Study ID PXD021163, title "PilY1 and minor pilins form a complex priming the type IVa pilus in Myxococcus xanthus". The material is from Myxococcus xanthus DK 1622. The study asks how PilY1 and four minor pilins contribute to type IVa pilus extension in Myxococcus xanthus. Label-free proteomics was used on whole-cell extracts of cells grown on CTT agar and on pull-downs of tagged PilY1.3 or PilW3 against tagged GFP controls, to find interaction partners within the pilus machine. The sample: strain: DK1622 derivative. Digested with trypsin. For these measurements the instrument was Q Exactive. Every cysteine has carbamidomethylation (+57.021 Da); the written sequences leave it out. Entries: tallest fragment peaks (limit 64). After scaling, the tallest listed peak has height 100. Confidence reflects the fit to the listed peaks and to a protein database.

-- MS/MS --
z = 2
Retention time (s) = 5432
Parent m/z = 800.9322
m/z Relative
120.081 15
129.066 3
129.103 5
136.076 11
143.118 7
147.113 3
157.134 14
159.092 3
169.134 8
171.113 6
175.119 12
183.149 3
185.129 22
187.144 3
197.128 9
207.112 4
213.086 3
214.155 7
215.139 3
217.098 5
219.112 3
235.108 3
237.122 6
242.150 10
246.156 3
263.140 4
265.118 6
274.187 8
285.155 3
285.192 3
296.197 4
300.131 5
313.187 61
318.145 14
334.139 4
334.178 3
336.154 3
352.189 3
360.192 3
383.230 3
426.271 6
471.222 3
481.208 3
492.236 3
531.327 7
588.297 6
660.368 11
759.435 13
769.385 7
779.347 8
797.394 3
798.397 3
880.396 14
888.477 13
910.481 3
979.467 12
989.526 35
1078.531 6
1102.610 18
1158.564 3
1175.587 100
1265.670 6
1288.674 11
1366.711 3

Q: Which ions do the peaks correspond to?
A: a2 (157.134), imm(W) (159.092), internal-PV-CO (169.134), y1 (175.119), b2 (185.129), internal-PV (197.128), internal-LQ-CO (214.155), internal-LQ (242.150), a3 (285.192), internal-PVV (296.197), b3 (313.187), b4 (426.271), y3 (492.236), y10++ (588.297), y6 (779.347), y7 (880.396), y8 (979.467), y9 (1078.531), y10-NH3 (1158.564), y10 (1175.587), y11 (1288.674)

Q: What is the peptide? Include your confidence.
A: ALQLPVVTGTEWMR
Reliability: near certain

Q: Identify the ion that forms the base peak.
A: The identity of the m/z 1175.587 peak is y10: the last 10 residues (PVVTGTEWMR), charge 1+.

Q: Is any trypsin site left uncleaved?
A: None were missed.